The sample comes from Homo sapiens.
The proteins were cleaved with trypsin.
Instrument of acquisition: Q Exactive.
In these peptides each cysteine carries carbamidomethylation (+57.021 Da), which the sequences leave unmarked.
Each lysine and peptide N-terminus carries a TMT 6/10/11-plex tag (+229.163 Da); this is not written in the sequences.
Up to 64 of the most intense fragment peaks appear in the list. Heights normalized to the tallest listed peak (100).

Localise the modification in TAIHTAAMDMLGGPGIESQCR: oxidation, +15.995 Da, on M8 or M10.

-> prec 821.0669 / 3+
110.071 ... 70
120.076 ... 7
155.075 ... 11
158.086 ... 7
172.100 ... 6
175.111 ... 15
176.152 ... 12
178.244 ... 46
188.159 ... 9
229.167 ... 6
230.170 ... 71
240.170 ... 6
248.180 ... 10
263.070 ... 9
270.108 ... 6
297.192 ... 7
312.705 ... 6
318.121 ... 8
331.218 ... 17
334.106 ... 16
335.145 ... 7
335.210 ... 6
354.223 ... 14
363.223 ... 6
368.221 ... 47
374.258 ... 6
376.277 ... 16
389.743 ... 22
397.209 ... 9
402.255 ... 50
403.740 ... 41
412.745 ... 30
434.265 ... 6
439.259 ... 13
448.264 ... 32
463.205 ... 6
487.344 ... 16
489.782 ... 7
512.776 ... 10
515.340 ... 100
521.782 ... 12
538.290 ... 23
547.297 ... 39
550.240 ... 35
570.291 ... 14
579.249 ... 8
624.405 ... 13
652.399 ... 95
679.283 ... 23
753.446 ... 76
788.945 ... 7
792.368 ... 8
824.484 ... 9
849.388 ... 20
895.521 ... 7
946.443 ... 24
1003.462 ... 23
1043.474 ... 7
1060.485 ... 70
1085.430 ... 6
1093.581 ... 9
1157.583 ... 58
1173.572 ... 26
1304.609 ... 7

The site of modification is M8; the peptide is TAIHTAAM[Oxidation]DMLGGPGIESQCR. Compatible with b8++ at 521.782, b9+ at 1157.583 and y12+ at 1304.609: M8. Not compatible: M10.

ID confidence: almost certain, 99%
Interpreted peaks: y3+ = 463.205 | y4+ = 550.240 | y5+ = 679.283 | y6+ = 792.368 | y7+ = 849.388 | y8+ = 946.443 | y9+ = 1003.462 | y10+ = 1060.485 | y11+ = 1173.572 | y12+ = 1304.609 | b1+ = 331.218 | b2+ = 402.255 | b3+ = 515.340 | b4+ = 652.399 | b5+ = 753.446 | b6+ = 824.484 | b6++ = 412.745 | b7+ = 895.521 | b7++ = 448.264 | b8++ = 521.782 | b9+ = 1157.583 | y2-NH3+ = 318.121 | b5-H2O++ = 368.221 | b6-H2O++ = 403.740 | b7-H2O++ = 439.259 | b8-H2O++ = 512.776 | b9-CH4SO+ = 1093.581 | b9-H2O++ = 570.291 | a2+ = 374.258 | a3+ = 487.344 | a4+ = 624.405 | int(M[Oxidation]D) = 263.070 | int(AM[Oxidation]D) = 334.106 | int(PGIE) = 397.209 | Imm-H = 110.071 | tag ion = 230.170